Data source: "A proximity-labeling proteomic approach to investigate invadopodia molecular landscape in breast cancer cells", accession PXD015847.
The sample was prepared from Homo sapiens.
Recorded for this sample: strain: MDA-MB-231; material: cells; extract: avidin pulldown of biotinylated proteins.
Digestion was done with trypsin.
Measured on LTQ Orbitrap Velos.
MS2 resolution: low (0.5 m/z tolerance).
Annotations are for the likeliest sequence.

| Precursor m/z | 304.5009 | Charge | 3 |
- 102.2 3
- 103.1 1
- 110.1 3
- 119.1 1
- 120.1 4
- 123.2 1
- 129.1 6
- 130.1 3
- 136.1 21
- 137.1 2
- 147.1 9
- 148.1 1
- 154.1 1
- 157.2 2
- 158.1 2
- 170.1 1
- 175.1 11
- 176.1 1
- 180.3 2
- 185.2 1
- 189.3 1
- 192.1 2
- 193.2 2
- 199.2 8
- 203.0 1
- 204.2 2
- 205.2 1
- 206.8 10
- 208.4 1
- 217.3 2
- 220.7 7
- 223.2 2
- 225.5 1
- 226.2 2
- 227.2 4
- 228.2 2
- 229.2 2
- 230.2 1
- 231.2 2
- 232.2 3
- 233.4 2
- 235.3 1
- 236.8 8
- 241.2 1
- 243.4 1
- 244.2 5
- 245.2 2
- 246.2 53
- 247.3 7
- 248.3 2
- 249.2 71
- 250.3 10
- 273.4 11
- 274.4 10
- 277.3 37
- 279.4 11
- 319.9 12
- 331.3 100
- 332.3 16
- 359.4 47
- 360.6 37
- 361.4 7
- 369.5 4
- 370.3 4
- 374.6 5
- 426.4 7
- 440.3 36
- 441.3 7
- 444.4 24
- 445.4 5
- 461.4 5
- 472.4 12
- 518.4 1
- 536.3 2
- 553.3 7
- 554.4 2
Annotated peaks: {"246.2": "y2 +AR", "359.4": "y3 +I", "472.4": "y4 +L", "236.8": "y4 2+", "440.3": "b3 +[+43.0058]-MQH", "553.3": "b4 +L", "277.3": "b4 2+", "158.1": "y1-NH3", "147.1": "a1", "175.1": "b1 or y1", "110.1": "imm H", "441.3": "b3 13C", "554.4": "b4 13C"}
Likeliest peptide: [+43.0058]-MQHLIAR
Confidence: likely
Could also be: none found
Precursor neutral mass: 910.481 Da